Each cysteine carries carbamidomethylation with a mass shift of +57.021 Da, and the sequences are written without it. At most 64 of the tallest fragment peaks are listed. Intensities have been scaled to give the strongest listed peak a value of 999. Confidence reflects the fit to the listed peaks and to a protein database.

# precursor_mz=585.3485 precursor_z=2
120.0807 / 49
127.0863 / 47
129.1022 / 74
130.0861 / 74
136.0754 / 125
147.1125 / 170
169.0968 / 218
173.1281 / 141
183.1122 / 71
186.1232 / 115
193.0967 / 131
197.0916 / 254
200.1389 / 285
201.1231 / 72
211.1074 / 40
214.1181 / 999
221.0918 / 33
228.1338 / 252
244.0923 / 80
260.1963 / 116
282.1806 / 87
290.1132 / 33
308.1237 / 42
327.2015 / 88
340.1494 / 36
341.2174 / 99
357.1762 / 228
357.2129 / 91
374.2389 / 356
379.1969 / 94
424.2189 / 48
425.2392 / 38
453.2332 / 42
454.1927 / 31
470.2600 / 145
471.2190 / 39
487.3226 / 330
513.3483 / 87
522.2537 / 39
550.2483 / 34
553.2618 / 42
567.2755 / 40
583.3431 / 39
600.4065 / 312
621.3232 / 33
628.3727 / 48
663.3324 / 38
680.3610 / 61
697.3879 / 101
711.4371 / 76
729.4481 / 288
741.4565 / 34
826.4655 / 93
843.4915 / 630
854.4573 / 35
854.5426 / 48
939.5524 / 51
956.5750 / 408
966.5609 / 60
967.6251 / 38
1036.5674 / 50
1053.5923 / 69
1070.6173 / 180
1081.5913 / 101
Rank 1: VNLNELLNIK
Reliability: high
Alternatives: nothing close
Mods: none; Chemical formula: C52H92N14O16; Calculated mass: 1168.6816 Da; Backbone bonds with an ion: 9 of 9; Stretches of unproven order: none
Ions assigned:
m/z 129.1022: y1-H2O
m/z 130.0861: y1-NH3
m/z 147.1125: y1
m/z 186.1232: a2
m/z 197.0916: b2-NH3
m/z 200.1389: NL-CO internal
m/z 214.1181: b2
m/z 228.1338: NL internal
m/z 244.0923: NE internal
m/z 260.1963: y2
m/z 327.2015: b3
m/z 341.2174: LLN internal
m/z 357.1762: LNE internal
m/z 357.2129: y3-NH3
m/z 374.2389: y3
m/z 424.2189: b4-NH3
m/z 470.2600: LNEL internal
m/z 471.2190: NLNE internal
m/z 487.3226: y4
m/z 553.2618: b5-NH3
m/z 600.4065: y5
m/z 711.4371: y6-H2O
m/z 729.4481: y6
m/z 826.4655: y7-NH3
m/z 843.4915: y7
m/z 939.5524: y8-NH3
m/z 956.5750: y8
m/z 1053.5923: y9-NH3
m/z 1070.6173: y9

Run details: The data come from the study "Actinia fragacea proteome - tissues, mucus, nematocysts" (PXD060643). The sample was taken from Actinia fragacea. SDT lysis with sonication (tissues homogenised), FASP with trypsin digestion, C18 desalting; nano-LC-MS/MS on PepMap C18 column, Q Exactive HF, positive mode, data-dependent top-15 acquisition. Conditions of this sample: extract: SDT buffer protein extract, trypsin digest. The protease here was trypsin. Acquired on Q Exactive HF.